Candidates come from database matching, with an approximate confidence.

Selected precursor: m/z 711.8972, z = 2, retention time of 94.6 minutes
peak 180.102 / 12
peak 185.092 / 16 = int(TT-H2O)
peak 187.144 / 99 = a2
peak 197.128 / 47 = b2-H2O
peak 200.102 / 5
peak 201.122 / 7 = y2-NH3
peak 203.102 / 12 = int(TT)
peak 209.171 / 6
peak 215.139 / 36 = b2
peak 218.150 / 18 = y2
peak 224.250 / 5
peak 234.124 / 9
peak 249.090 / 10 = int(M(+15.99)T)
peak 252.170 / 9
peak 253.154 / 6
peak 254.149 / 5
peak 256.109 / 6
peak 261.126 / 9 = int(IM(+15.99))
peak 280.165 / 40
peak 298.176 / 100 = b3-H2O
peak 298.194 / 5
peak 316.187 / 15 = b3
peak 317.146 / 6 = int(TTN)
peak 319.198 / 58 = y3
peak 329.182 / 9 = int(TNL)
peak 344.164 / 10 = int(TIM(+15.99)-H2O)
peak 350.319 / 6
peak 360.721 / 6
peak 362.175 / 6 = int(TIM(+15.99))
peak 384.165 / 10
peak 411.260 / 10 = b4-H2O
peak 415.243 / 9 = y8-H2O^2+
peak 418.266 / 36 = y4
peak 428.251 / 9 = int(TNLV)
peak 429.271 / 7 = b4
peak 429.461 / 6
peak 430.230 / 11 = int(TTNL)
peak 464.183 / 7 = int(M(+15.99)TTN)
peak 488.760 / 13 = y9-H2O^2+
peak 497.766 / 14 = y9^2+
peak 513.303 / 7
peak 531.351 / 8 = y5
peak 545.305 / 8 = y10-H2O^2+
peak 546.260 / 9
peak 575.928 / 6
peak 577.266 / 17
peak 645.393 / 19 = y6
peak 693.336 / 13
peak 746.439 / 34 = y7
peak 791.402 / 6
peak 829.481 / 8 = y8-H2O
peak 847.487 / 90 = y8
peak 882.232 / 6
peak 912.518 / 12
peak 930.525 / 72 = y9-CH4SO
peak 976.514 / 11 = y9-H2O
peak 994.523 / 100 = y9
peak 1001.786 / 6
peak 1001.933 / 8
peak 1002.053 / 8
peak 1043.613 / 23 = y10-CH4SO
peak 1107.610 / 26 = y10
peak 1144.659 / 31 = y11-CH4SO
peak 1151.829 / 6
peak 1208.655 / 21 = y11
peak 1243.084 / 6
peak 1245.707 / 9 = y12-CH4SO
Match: ITTIM(+15.99)TTNLVTAK - secure, 99%
Modifications: oxidation on M5; Theoretical neutral mass: 1421.7800 Da; Intensity explained: 81%; Bonds covered: 10 of 12; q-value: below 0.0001; Protein match: Inosine-5'-monophosphate dehydrogenase (guaB, Q8KCW4); Residues: 154-166; Organism: Chlorobaculum tepidum; Neutral mass: 1421.780 Da; Residues the ladder does not order: I1-T2, A12-K13

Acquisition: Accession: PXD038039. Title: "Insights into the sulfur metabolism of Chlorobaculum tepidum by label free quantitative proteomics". The sample originates from Chlorobaculum tepidum TLS. Experimental condition: material: whole cell lysate; time: 20 hours post incubation. Proteins were subjected to digestion with trypsin. The fragments were produced by HCD.